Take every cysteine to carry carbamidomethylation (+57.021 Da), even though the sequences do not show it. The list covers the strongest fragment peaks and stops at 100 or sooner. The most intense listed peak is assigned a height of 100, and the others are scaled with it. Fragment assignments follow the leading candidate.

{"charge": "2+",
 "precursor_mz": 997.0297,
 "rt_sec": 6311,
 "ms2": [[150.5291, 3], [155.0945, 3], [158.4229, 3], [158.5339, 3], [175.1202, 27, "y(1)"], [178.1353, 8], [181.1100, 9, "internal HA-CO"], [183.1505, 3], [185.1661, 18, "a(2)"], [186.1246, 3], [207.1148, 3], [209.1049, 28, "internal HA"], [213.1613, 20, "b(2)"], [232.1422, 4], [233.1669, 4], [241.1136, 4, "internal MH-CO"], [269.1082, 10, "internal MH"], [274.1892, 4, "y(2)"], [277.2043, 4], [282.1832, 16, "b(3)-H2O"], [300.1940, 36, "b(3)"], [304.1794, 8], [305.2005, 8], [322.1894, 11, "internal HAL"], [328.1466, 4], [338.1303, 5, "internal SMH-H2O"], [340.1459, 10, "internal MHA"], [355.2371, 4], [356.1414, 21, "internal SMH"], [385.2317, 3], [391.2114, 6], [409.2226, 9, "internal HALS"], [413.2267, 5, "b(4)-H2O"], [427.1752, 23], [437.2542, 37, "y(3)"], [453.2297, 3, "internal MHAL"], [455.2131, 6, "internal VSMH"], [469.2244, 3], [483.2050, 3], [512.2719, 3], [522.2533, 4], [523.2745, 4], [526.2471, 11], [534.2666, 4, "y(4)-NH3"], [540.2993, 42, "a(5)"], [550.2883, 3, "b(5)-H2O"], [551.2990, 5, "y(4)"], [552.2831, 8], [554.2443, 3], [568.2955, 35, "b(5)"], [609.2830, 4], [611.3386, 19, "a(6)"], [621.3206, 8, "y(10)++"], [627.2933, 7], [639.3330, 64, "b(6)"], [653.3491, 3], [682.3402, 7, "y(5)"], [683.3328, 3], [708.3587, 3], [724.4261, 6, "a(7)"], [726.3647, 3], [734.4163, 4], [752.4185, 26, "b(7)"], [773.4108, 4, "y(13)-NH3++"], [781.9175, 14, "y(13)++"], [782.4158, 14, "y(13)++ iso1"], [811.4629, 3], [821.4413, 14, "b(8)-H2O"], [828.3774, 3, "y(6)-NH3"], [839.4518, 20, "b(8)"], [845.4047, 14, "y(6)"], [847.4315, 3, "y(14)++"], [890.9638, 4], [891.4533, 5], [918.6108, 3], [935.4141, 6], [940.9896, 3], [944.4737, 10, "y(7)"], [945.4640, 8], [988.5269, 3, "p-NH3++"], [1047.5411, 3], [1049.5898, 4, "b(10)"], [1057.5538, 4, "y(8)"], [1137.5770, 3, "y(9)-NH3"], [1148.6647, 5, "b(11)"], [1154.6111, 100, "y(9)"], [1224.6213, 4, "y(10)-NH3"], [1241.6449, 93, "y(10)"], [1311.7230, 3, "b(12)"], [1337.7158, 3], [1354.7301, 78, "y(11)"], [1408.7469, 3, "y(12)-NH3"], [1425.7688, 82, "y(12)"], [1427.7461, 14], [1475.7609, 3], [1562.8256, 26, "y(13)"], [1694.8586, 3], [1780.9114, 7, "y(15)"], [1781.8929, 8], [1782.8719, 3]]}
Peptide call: IVSMHALSPIVYMNYVR
Confidence in the match: 0.99
Other contenders: nothing close
Mods: none
Formula: C91H145N23O23S2
Theoretical neutral mass: 1992.0325 Da
Precursor mass error: +6.2 ppm
Matched intensity: 81%
Cleavages seen: 15 of 16
Protein: Egg-specific protein (693022, Q17219)
Species: Bombyx mori
Neutral mass: 1992.045 Da
Residues the ladder does not order: I1-V2

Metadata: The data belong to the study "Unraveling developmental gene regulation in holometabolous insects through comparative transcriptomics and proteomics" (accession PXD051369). Source organism: Bombyx mori. Experimental condition: material: whole animal; time: egg, freshly laid (white); stage: egg. The enzyme used for digestion was trypsin. The measurements used Orbitrap Exploris 480 as the mass spectrometer and HCD for fragmentation.